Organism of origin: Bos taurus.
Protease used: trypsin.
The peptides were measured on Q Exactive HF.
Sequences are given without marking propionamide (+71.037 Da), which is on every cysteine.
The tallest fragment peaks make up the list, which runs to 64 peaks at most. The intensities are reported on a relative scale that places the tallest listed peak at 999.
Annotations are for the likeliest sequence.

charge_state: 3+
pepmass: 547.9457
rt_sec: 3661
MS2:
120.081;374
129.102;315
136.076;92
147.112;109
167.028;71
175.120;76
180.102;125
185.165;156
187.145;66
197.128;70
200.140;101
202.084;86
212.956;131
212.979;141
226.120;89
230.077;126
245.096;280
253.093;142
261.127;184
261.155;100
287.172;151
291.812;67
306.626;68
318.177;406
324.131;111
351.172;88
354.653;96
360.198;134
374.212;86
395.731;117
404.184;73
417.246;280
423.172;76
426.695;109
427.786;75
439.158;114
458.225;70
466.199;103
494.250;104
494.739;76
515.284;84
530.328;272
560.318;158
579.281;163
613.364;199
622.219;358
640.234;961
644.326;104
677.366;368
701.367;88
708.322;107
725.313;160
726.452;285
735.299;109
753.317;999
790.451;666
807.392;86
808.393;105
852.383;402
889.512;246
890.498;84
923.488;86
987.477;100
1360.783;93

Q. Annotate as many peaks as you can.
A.
147.11  y1
261.16  y2
318.18  y3
417.25  y4
530.33  y5
677.37  y6
790.45  y7
395.73  y7++
889.51  y8
253.09  b2
324.13  b3
439.16  b4
640.23  b6
753.32  b7
852.38  b8
426.70  b8++
129.10  y1-H2O
613.36  y6-CH4SO
726.45  y7-CH4SO
622.22  b6-H2O
735.30  b7-H2O
202.08  int SN
261.13  int IM[Oxidation]
360.20  int VIM[Oxidation]
374.21  int IM[Oxidation]L

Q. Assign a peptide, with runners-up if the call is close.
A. DHADSNIVIM[Oxidation]LVGNK
Match confidence: 99%